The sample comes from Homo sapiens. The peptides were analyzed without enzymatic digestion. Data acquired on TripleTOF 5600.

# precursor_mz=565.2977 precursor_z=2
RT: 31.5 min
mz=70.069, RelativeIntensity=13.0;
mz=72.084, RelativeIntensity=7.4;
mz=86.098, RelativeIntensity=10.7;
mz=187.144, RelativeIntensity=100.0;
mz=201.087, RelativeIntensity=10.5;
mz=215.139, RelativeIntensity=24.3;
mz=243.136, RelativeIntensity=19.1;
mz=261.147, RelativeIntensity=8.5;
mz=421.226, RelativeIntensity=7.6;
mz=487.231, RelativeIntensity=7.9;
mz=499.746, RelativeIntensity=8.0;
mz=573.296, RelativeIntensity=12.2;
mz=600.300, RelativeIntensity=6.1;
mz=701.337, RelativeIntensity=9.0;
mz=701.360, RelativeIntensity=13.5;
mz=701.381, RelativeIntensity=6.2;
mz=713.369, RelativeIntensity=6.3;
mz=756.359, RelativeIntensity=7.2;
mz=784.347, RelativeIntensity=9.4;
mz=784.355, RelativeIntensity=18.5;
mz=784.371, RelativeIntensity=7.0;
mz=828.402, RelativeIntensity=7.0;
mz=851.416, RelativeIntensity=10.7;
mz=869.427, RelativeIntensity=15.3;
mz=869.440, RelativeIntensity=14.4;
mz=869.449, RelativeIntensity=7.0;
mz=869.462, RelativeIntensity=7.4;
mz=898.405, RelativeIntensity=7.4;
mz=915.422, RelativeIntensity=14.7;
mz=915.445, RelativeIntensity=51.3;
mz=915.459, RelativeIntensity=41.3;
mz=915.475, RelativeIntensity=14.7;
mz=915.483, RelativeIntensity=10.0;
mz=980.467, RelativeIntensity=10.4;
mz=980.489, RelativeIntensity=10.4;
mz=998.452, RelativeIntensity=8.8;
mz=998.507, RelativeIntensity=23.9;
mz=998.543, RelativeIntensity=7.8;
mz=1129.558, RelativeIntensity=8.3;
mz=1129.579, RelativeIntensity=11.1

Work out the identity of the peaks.
261.147 [y2+ +EL], 915.459 [y8+], 215.139 [b2+ +TL], 573.296 [b5+ +SDR], 701.360 [b6+ +Q], 869.449 [b8+ +PA], 998.507 [b9+ +E], 499.746 [b9++], 243.136 [y2-H2O+], 980.489 [b9-H2O+], 187.144 [a2+], 201.087 [AE internal], 487.231 [SDRQ internal], 86.098 [immonium L/I]

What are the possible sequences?
- TLSDRQPAEL: 98%